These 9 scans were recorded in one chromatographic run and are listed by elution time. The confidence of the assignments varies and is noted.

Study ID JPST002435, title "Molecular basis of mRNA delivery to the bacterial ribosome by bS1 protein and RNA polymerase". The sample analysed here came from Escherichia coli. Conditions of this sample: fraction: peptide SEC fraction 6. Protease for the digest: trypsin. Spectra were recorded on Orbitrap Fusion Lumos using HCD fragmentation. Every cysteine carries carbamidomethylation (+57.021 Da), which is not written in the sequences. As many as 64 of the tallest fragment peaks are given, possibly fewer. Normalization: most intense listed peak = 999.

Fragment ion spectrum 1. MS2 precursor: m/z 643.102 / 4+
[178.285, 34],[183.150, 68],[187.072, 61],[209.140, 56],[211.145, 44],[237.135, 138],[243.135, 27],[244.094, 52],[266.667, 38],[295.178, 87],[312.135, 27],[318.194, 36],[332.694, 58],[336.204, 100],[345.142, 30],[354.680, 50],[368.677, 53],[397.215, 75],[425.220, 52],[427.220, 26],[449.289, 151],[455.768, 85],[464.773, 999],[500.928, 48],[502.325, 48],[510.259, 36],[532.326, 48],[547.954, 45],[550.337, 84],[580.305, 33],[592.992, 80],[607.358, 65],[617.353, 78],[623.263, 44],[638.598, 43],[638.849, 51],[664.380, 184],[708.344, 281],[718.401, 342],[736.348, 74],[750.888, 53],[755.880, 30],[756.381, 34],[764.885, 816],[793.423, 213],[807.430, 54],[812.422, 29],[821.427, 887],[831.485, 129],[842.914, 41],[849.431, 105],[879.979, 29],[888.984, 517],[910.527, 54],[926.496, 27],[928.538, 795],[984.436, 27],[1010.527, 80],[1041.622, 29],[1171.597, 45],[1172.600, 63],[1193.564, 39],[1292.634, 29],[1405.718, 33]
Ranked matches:
1. HVVITGGEPCIHDLLPLTDLLEK | firm, 99%
Mods: only the fixed ones
Share of listed intensity explained: 91%
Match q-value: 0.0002
Protein: 7-carboxy-7-deazaguanine synthase (queE, P64555)
What each peak is: 502.33 is y4 | 617.35 is y5 | 718.40 is y6 | 831.49 is y7 | 928.54 is y8 | 464.77 is y8++ | 1041.62 is y9 | 888.98 is y15++ | 592.99 is y15+++ | 1010.53 is y18++ | 237.14 is b2 | 336.20 is b3 | 449.29 is b4 | 550.34 is b5 | 607.36 is b6 | 664.38 is b7 | 332.69 is b7++ | 793.42 is b8 | 397.22 is b8++ | 708.34 is b13++ | 764.89 is b14++ | 510.26 is b14+++ | 821.43 is b15++ | 547.95 is b15+++ | 580.31 is b16+++ | 926.50 is b17++ | 910.53 is y8-H2O | 455.77 is y8-H2O++ | 879.98 is y15-H2O++ | 318.19 is b3-H2O | 532.33 is b5-H2O | 266.67 is b5-H2O++ | 295.18 is b6-H2O++ | 755.88 is b14-H2O++ | 812.42 is b15-H2O++ | 209.14 is a2 | 638.60 is prec-H2O++++ | 638.85 is prec-NH3++++ | 183.15 is internal LP-CO | 187.07 is internal GE | 211.15 is internal LP | 243.14 is internal LE | 244.09 is internal GGE | 345.14 is internal TGGE | 427.22 is internal PLTD | 623.26 is internal PCIHD | 736.35 is internal PCIHDL | 756.38 is b14-H2O++ isotope

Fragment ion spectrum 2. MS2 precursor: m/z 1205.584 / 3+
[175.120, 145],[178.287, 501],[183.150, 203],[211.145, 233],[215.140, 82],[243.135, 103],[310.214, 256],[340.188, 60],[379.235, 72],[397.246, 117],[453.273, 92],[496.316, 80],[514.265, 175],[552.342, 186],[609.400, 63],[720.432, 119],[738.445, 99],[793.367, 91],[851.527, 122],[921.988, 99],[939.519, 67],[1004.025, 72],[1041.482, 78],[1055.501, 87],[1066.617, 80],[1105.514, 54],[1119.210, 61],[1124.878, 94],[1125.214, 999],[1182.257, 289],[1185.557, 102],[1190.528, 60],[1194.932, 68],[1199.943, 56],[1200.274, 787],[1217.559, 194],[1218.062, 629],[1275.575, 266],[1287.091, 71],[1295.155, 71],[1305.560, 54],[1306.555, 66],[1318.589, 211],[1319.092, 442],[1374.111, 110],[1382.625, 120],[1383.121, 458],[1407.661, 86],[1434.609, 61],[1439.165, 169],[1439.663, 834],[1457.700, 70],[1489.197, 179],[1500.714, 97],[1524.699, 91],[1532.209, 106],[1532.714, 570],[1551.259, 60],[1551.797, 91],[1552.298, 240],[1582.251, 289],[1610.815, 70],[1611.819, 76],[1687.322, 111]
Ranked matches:
1. LEPIVSVLQSDPEQFEQLKEDYAYSQQM[Oxidation]QR | good, 90%
Mods: oxidation on M28
Share of listed intensity explained: 25%
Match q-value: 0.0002
Protein: Chromosome partition protein MukB (mukB, Q8XDG0)
What each peak is: 175.12 is y1 | 793.37 is y6 | 1190.53 is y9 | 1305.56 is y10 | 1434.61 is y11 | 1217.56 is y19++ | 1318.59 is y21++ | 1382.63 is y22++ | 1439.17 is y23++ | 1532.21 is y25++ | 1124.88 is y28+++ | 243.14 is b2 | 340.19 is b3 | 453.27 is b4 | 552.34 is b5 | 738.45 is b7 | 851.53 is b8 | 1066.62 is b10 | 1185.56 is y19-CH4SO++ | 1374.11 is y22-NH3++ | 720.43 is b7-H2O | 215.14 is a2 | 1306.56 is y10 isotope | 1319.09 is y21++ isotope

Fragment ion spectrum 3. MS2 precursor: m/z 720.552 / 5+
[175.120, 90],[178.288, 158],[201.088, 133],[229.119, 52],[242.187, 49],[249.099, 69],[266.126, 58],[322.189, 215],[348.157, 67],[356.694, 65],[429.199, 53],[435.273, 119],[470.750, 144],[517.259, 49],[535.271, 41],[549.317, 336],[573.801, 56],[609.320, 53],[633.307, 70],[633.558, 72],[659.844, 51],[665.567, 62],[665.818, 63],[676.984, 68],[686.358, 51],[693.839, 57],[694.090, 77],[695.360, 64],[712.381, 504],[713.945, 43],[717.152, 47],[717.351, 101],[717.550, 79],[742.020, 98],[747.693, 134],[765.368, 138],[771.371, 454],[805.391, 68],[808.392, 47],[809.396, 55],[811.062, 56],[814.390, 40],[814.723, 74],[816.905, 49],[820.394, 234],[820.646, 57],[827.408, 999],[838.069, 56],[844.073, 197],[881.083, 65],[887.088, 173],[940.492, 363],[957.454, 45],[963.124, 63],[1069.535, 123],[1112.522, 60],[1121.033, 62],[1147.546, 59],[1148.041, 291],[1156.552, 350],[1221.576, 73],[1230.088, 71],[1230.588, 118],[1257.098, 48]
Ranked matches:
1. QHPDKAQEVLATANEVADHADAFAELDYNIFR | firm, 99%
Mods: none
Share of listed intensity explained: 83%
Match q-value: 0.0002
Protein: Fatty acid metabolism regulator protein (fadR, P0A8V8)
What each peak is: 175.12 is y1 | 322.19 is y2 | 435.27 is y3 | 549.32 is y4 | 712.38 is y5 | 356.69 is y5++ | 827.41 is y6 | 940.49 is y7 | 470.75 is y7++ | 1069.54 is y8 | 535.27 is y8++ | 266.13 is b2 | 805.39 is b7 | 517.26 is b9++ | 573.80 is b10++ | 609.32 is b11++ | 659.84 is b12++ | 695.36 is b13++ | 816.91 is b15++ | 1121.03 is b21++ | 747.69 is b21+++ | 1156.55 is b22++ | 771.37 is b22+++ | 1230.09 is b23++ | 820.39 is b23+++ | 844.07 is b24+++ | 887.09 is b25+++ | 963.12 is b27+++ | 809.40 is y6-H2O | 249.10 is b2-NH3 | 686.36 is b13-H2O++ | 808.39 is b15-NH3++ | 1112.52 is b21-NH3++ | 1147.55 is b22-H2O++ | 1148.04 is b22-NH3++ | 1221.58 is b23-NH3++ | 1257.10 is b24-NH3++ | 717.15 is prec-NH3^5 | 201.09 is internal AE | 229.12 is internal EV | 348.16 is internal FAE | 429.20 is internal AELD | 717.35 is prec-NH3^5 isotope | 717.55 is prec-NH3^5 2nd isotope | 1230.59 is b23++ isotope

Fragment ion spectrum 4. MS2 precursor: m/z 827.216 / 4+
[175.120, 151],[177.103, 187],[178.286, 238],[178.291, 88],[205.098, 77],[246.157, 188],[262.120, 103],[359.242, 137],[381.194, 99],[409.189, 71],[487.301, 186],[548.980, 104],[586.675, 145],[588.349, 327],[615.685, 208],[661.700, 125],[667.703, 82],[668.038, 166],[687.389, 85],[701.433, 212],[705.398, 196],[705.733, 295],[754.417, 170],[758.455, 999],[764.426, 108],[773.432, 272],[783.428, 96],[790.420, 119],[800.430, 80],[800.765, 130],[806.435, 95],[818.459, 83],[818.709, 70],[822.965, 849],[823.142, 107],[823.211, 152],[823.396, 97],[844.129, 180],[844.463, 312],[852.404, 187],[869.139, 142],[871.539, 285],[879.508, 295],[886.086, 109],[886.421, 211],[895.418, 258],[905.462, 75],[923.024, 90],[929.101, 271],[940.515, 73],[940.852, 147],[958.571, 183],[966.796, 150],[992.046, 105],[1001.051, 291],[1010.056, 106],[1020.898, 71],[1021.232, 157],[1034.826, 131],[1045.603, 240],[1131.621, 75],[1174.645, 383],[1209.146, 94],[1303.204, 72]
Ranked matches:
1. VREQVQAAHALGLTAVISSSIESSLGLTQLAR | firm, 99%
Mods: none
Share of listed intensity explained: 59%
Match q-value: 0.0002
Protein: o-succinylbenzoate synthase (menC, P58484)
What each peak is: 175.12 is y1 | 246.16 is y2 | 359.24 is y3 | 487.30 is y4 | 588.35 is y5 | 701.43 is y6 | 758.46 is y7 | 871.54 is y8 | 958.57 is y9 | 1045.60 is y10 | 1174.65 is y11 | 687.39 is b13++ | 773.43 is b15++ | 822.97 is b16++ | 548.98 is b16+++ | 879.51 is b17++ | 586.68 is b17+++ | 923.02 is b18++ | 615.69 is b18+++ | 1010.06 is b20++ | 754.42 is b22+++ | 783.43 is b23+++ | 1303.20 is b26++ | 869.14 is b26+++ | 940.52 is b28+++ | 1020.90 is b30+++ | 764.43 is b15-H2O++ | 1001.05 is b20-H2O++ | 1209.15 is b24-H2O++ | 940.85 is b28+++ isotope | 1021.23 is b30+++ isotope

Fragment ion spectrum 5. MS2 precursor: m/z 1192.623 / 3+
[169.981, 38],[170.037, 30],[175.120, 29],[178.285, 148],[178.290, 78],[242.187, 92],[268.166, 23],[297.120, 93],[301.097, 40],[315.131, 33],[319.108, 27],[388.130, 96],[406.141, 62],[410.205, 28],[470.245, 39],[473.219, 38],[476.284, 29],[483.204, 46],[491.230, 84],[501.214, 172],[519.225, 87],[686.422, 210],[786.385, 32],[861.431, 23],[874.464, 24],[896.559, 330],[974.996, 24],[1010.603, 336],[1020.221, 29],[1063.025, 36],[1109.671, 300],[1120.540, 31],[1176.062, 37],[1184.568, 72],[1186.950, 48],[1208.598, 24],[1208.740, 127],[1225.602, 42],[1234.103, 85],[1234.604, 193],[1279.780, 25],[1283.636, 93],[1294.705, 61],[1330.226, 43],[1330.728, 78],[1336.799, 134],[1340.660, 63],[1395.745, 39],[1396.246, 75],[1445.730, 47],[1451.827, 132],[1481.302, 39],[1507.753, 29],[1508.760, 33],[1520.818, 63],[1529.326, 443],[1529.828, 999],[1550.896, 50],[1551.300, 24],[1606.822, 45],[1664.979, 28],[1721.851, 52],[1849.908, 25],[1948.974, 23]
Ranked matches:
1. ASCSIPGLMAPVAHNGYWLVDGAVVNPIPISLTR | firm, 99%
Mods: only the fixed ones
Share of listed intensity explained: 81%
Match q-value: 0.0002
Protein: NTE family protein RssA (rssA, P0AFR0)
What each peak is: 175.12 is y1 | 476.28 is y4 | 686.42 is y6 | 896.56 is y8 | 1010.60 is y9 | 1109.67 is y10 | 1208.74 is y11 | 1279.78 is y12 | 1336.80 is y13 | 1451.83 is y14 | 1550.90 is y15 | 1294.71 is y24++ | 1330.23 is y25++ | 1395.75 is y26++ | 1529.33 is y29++ | 319.11 is b3 | 406.14 is b4 | 519.23 is b5 | 786.39 is b8 | 1063.03 is b20++ | 1120.54 is b21++ | 1234.10 is b24++ | 1283.64 is b25++ | 1340.66 is b26++ | 1445.73 is b28++ | 1520.82 is y29-NH3++ | 301.10 is b3-H2O | 388.13 is b4-H2O | 501.21 is b5-H2O | 1176.06 is b23-NH3++ | 491.23 is a5 | 1186.95 is prec-NH3+++ | 268.17 is internal IPG | 470.25 is internal PGLMA | 1234.60 is b24++ isotope | 1330.73 is y25++ isotope | 1396.25 is y26++ isotope | 1529.83 is y29++ isotope

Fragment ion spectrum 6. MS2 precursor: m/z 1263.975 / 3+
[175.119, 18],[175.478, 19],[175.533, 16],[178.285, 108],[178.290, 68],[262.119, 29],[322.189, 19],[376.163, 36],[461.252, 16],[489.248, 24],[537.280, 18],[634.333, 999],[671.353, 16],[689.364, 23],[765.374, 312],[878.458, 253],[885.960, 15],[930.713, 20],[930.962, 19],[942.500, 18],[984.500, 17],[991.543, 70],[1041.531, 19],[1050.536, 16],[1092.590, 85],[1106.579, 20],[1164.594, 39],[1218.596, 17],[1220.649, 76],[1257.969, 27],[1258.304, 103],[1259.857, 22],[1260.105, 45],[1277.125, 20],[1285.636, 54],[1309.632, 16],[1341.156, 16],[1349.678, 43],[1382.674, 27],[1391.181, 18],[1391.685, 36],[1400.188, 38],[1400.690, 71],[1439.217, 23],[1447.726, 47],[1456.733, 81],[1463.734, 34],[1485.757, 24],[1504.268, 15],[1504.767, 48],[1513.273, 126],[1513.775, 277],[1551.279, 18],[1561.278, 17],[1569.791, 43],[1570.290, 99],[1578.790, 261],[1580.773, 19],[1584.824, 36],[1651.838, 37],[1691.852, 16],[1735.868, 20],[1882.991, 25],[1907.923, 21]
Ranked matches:
1. FNNITVMTNSLHIVNALSELDNEQTILMPGGTFR | firm, 99%
Mods: none
Share of listed intensity explained: 85%
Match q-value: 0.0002
Protein: Glucitol operon repressor (srlR, P15082)
What each peak is: 175.12 is y1 | 322.19 is y2 | 537.28 is y5 | 634.33 is y6 | 765.37 is y7 | 878.46 is y8 | 991.54 is y9 | 1092.59 is y10 | 1220.65 is y11 | 1463.73 is y13 | 1691.85 is y15 | 1907.92 is y17 | 1551.28 is y28++ | 262.12 is b2 | 376.16 is b3 | 489.25 is b4 | 689.36 is b6 | 1485.76 is b13 | 1584.82 is b14 | 1882.99 is b17 | 1106.58 is b20++ | 1285.64 is b23++ | 1400.19 is b25++ | 1456.73 is b26++ | 1513.27 is b27++ | 1578.79 is b28++ | 671.35 is b6-H2O | 1218.60 is b11-NH3 | 1041.53 is b19-NH3++ | 1277.13 is b23-NH3++ | 1341.16 is b24-NH3++ | 1391.18 is b25-H2O++ | 1391.69 is b25-NH3++ | 1447.73 is b26-H2O++ | 1504.27 is b27-H2O++ | 1504.77 is b27-NH3++ | 1569.79 is b28-H2O++ | 1570.29 is b28-NH3++ | 461.25 is a4 | 1257.97 is prec-H2O+++ | 1258.30 is prec-NH3+++ | 1400.69 is b25++ isotope | 1513.78 is b27++ isotope

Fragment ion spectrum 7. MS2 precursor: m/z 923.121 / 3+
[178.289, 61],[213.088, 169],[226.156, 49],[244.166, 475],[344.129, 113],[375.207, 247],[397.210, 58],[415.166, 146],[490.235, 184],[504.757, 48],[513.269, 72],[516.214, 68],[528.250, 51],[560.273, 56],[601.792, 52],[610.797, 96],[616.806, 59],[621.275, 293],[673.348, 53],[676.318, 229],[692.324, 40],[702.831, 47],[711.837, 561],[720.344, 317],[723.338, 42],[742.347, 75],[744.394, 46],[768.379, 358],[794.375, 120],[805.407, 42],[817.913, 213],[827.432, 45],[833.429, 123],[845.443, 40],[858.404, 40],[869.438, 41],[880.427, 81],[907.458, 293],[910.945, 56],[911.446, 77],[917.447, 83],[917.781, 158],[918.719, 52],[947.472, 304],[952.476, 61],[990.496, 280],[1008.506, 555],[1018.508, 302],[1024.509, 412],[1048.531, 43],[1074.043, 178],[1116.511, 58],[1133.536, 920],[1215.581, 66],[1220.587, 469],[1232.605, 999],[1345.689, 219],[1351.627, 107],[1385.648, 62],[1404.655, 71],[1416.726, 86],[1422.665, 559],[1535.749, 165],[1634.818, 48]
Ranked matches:
1. PYLADYALTPDMAIVDANLVMDMPK | tentative, 55%
2. YPLADYALTPDMAIVDANLVMDMPK | speculative, 20%
3. something else | speculative, 25%
What each peak is, taking the likeliest candidate: 244.17 is y2 | 375.21 is y3 | 490.24 is y4 | 621.28 is y5 | 720.34 is y6 | 833.43 is y7 | 947.47 is y8 | 1018.51 is y9 | 1133.54 is y10 | 1232.61 is y11 | 616.81 is y11++ | 1345.69 is y12 | 673.35 is y12++ | 1416.73 is y13 | 880.43 is y16++ | 560.27 is b5 | 723.34 is b6 | 794.38 is b7 | 907.46 is b8 | 1008.51 is b9 | 1220.59 is b11 | 1351.63 is b12 | 1422.67 is b13 | 1535.75 is b14 | 1634.82 is b15 | 226.16 is y2-H2O | 1116.51 is y10-NH3 | 1215.58 is y11-NH3 | 990.50 is b9-H2O | 1404.66 is b13-H2O | 917.45 is prec-NH3+++ | 213.09 is internal PD | 344.13 is internal PDM | 415.17 is internal PDMA | 528.25 is internal PDMAI | 917.78 is prec-NH3+++ isotope

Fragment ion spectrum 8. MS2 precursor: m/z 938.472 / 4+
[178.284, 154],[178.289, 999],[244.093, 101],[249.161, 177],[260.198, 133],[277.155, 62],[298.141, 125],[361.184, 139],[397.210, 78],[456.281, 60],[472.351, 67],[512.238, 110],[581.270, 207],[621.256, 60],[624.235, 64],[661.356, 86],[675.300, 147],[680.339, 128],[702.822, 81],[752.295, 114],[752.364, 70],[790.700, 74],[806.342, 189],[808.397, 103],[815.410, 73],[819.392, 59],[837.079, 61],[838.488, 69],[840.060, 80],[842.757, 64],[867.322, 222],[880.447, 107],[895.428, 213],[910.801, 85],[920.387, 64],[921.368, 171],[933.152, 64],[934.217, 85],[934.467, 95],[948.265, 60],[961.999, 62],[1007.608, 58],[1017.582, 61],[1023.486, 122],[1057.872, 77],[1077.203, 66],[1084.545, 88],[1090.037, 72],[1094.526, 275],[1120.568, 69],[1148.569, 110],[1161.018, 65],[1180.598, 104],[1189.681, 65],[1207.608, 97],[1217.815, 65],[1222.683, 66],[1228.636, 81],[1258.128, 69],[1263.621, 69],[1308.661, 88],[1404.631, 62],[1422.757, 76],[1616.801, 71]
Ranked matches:
1. YLLDGVIALVDAVHADEQMNQFTIAQSQVGYADR | good, 90%
Mods: none
Share of listed intensity explained: 31%
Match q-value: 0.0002
Protein: Zinc chaperone YjiA (yjiA, P24203)
What each peak is: 361.18 is y3 | 581.27 is y5 | 680.34 is y6 | 808.40 is y7 | 895.43 is y8 | 1023.49 is y9 | 1094.53 is y10 | 1207.61 is y11 | 1308.66 is y12 | 277.16 is b2 | 661.36 is b6 | 962.00 is b18++ | 1084.55 is b20++ | 1148.57 is b21++ | 1263.62 is b23-H2O++ | 249.16 is a2 | 934.22 is prec-NH3++++ | 934.47 is prec-NH3++++ isotope

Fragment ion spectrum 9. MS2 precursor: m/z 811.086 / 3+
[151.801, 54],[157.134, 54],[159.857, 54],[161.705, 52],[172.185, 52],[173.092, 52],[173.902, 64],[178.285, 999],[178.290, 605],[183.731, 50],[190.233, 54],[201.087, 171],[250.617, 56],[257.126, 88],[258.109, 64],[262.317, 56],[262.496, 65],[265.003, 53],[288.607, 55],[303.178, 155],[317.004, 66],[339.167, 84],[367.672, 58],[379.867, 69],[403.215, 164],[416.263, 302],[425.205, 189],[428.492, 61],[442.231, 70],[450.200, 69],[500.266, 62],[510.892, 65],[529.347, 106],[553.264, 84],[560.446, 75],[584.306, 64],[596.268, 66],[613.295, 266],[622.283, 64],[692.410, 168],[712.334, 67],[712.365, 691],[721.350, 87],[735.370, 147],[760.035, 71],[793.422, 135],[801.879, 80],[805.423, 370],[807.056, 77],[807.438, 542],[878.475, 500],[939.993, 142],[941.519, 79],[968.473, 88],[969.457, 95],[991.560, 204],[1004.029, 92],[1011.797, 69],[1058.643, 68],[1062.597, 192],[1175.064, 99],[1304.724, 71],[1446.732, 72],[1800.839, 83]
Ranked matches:
1. [Gln->pyro-Glu]-QLAEQSLDTSALEALADYIIQR | tentative, 50%
2. [Gln->pyro-Glu]-QLAEQSIDTSALEALADYIIQR | tentative, 50%
What each peak is, taking the likeliest candidate: 303.18 is y2 | 416.26 is y3 | 529.35 is y4 | 692.41 is y5 | 807.44 is y6 | 878.48 is y7 | 991.56 is y8 | 1062.60 is y9 | 1304.72 is y11 | 939.99 is y17++ | 1004.03 is y18++ | 425.21 is b4 | 553.26 is b5 | 969.46 is b9 | 622.28 is b6-H2O | 735.37 is b7-H2O | 442.23 is internal LAEQ